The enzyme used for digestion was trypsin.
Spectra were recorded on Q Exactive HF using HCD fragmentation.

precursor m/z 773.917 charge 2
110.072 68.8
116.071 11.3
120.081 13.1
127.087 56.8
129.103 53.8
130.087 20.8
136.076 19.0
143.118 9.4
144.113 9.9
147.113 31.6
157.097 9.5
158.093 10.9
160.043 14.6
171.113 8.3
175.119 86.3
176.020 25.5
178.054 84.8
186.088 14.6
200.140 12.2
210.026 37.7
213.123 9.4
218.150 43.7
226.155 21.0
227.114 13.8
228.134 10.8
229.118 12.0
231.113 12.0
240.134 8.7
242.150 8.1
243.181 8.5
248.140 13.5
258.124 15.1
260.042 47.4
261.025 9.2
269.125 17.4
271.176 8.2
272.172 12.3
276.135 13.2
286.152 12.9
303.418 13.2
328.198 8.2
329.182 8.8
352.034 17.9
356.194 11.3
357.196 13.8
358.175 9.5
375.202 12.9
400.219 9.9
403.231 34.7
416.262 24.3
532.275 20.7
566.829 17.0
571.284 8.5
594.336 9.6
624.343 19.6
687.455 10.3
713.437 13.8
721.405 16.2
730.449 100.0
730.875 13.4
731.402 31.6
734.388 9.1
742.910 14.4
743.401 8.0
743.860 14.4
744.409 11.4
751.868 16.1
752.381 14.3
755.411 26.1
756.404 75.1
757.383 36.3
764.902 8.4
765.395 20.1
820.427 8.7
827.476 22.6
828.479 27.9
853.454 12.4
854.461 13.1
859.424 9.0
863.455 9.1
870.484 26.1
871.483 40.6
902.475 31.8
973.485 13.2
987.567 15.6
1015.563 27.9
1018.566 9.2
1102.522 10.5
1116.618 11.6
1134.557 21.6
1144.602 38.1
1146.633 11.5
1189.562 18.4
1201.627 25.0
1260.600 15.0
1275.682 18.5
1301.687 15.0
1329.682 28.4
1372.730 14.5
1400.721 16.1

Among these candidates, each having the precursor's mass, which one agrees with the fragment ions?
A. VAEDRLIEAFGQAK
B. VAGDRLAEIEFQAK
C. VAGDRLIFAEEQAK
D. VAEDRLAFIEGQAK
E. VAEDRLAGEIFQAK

VAEDRLAFIEGQAK (D).

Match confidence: firm, 99%
Marked peaks:
Imm-F: 120.08
y1-H2O+: 129.10
y1-NH3+: 130.09
a2+: 143.12
y1+: 147.11
b2+: 171.11
y2-H2O+: 200.14
y2+: 218.15
y3-H2O+: 328.20
y3-NH3+: 329.18
y4+: 403.23
y5+: 532.28
y10++: 566.83
b5+: 571.28
y11++: 624.34
b7+: 755.41
b8+: 902.48
a9+: 987.57
b9+: 1015.56
b10+: 1144.60
b11+: 1201.63
a12+: 1301.69
b12+: 1329.68
a13+: 1372.73
b13+: 1400.72